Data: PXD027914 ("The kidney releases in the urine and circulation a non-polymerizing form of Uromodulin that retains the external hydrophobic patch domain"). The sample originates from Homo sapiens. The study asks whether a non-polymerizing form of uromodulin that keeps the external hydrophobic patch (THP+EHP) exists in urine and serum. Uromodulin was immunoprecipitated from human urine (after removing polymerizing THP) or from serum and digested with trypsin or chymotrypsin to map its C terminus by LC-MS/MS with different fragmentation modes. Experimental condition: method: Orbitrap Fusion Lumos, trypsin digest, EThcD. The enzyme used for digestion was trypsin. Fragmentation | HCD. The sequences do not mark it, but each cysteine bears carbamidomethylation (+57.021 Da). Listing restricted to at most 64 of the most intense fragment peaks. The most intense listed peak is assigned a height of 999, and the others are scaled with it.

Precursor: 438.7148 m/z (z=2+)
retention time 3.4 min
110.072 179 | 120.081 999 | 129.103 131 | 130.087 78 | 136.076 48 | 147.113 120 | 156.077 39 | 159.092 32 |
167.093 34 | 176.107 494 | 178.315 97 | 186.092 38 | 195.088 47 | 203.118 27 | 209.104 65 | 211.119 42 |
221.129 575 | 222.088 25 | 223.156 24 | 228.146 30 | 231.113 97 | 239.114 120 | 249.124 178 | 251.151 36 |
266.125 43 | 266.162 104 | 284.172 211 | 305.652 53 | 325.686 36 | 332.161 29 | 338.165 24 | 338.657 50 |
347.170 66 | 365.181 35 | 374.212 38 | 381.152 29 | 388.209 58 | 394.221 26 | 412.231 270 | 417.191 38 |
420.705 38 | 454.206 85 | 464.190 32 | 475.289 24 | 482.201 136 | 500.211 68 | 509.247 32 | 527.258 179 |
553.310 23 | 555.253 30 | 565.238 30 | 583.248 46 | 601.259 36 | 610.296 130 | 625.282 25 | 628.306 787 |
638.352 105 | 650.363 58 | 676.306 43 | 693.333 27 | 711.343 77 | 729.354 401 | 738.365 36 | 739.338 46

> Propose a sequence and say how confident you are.
* FTTDGAHK | 99%

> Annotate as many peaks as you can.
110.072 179 imm(H) | 120.081 999 imm(F) | 129.103 131 y1-H2O | 130.087 78 y1-NH3 | 136.076 48 unassigned | 147.113 120 y1 | 156.077 39 unassigned | 159.092 32 unassigned |
167.093 34 unassigned | 176.107 494 unassigned | 178.315 97 unassigned | 186.092 38 unassigned | 195.088 47 unassigned | 203.118 27 unassigned | 209.104 65 AH internal | 211.119 42 unassigned |
221.129 575 a2 | 222.088 25 unassigned | 223.156 24 unassigned | 228.146 30 unassigned | 231.113 97 b2-H2O | 239.114 120 unassigned | 249.124 178 b2 | 251.151 36 unassigned |
266.125 43 GAH internal | 266.162 104 y2-H2O | 284.172 211 y2 | 305.652 53 y6-H2O++ | 325.686 36 unassigned | 332.161 29 b3-H2O | 338.165 24 unassigned | 338.657 50 unassigned |
347.170 66 unassigned | 365.181 35 y7++ | 374.212 38 unassigned | 381.152 29 DGAH internal | 388.209 58 unassigned | 394.221 26 y4-H2O | 412.231 270 y4 | 417.191 38 unassigned |
420.705 38 unassigned | 454.206 85 unassigned | 464.190 32 unassigned | 475.289 24 unassigned | 482.201 136 unassigned | 500.211 68 unassigned | 509.247 32 y5-H2O | 527.258 179 y5 |
553.310 23 unassigned | 555.253 30 unassigned | 565.238 30 unassigned | 583.248 46 unassigned | 601.259 36 unassigned | 610.296 130 y6-H2O | 625.282 25 unassigned | 628.306 787 y6 |
638.352 105 unassigned | 650.363 58 unassigned | 676.306 43 unassigned | 693.333 27 unassigned | 711.343 77 y7-H2O | 729.354 401 y7 | 738.365 36 unassigned | 739.338 46 unassigned

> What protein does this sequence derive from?
Beta-galactosidase (GLB1, P16278), residues 218 to 225.